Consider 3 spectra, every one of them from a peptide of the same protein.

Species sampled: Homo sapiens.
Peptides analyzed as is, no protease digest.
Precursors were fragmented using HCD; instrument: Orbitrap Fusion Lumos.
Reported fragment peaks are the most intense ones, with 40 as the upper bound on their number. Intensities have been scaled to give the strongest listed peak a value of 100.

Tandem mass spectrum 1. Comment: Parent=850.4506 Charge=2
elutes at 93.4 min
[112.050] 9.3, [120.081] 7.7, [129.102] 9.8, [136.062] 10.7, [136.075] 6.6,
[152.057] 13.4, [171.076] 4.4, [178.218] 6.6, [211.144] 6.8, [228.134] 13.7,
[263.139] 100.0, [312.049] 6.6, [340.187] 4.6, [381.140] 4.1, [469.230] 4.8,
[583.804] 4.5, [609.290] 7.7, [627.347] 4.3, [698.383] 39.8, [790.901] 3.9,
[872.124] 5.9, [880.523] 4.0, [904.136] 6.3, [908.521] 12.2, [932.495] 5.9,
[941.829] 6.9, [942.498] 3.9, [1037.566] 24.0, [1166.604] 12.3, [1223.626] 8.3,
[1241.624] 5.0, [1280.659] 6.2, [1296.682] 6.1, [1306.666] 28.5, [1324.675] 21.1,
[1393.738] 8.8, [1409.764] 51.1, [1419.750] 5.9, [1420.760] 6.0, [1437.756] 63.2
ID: DIERIAPLEEGTLPF
Certainty: very high, 99%
Not ruled out: none found
Peak assignments: 120.081 [imm(F)]; 211.144 [internal PL]; 263.139 [y2]; 340.187 [internal PLE]; 469.230 [internal PLEE]; 583.804 [b10++]; 627.347 [b5]; 698.383 [b6]; 880.523 [a8]; 908.521 [b8]; 1037.566 [b9]; 1166.604 [b10]; 1223.626 [b11]; 1296.682 [a12]; 1306.666 [b12-H2O]; 1324.675 [b12]; 1409.764 [a13]; 1419.750 [b13-H2O]; 1420.760 [b13-H2O isotope]; 1437.756 [b13]

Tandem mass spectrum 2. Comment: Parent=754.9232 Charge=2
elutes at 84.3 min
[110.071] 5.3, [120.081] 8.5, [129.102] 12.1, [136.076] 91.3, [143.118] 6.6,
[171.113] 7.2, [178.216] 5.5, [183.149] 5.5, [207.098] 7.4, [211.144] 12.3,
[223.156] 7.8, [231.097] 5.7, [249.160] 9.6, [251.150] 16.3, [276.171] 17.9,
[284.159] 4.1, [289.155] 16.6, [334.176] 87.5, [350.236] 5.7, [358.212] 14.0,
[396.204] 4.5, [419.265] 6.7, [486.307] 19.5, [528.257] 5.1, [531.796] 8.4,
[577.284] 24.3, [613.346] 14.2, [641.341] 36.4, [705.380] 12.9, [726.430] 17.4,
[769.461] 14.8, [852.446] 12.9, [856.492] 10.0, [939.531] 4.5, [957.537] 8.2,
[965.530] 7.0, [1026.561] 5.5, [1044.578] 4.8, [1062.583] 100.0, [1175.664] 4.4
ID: GLYLPLFKPSVSTS
Certainty: very high, 99%
Not ruled out: none found
Peak assignments: 120.081 [imm(F)]; 136.076 [imm(Y)]; 143.118 [a2]; 171.113 [b2]; 183.149 [internal LP-CO]; 207.098 [y2]; 211.144 [internal LP]; 276.171 [internal FK]; 284.159 [internal PSV]; 334.176 [b3]; 358.212 [internal PLF]; 486.307 [internal PLFK]; 531.796 [y10++]; 577.284 [y6]; 705.380 [y7]; 852.446 [y8]; 965.530 [y9]; 1044.578 [y10-H2O]; 1062.583 [y10]; 1175.664 [y11]

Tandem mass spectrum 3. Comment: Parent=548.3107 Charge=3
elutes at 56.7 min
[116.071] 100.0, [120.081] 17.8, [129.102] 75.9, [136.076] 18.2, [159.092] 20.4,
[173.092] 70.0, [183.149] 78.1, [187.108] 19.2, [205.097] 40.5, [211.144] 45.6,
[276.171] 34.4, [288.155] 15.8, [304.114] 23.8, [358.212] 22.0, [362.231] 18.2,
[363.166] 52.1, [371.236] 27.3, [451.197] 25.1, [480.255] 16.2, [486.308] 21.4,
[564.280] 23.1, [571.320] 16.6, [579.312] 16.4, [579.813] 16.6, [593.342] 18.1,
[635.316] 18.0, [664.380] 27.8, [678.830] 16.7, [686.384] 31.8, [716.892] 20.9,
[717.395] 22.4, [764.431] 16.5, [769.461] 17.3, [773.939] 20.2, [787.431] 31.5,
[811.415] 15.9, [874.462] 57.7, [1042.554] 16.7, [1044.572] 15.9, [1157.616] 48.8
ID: PLFKPSVSTSKAIGGGP
Certainty: very high, 99%
Not ruled out: none found
Peak assignments: 116.071 [y1]; 120.081 [imm(F)]; 173.092 [y2]; 183.149 [a2]; 187.108 [internal SV]; 211.144 [b2]; 276.171 [internal FK]; 288.155 [internal VST]; 358.212 [b3]; 486.308 [b4]; 579.312 [y13++]; 579.813 [y13++ isotope]; 686.384 [y8]; 716.892 [y15++]; 717.395 [y15++ isotope]; 764.431 [b16++]; 769.461 [b7]; 787.431 [y9]; 874.462 [y10]; 1042.554 [y12-H2O]; 1044.572 [b10]; 1157.616 [y13]

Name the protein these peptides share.
Electrogenic aspartate/glutamate antiporter SLC25A13, mitochondrial (SLC25A13, Q9UJS0).

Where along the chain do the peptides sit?
DIERIAPLEEGTLPF (289-303), GLYLPLFKPSVSTS (655-668), PLFKPSVSTSKAIGGGP (659-675).

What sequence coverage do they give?
The coverage comes to 36 of 675 residues, or 5%.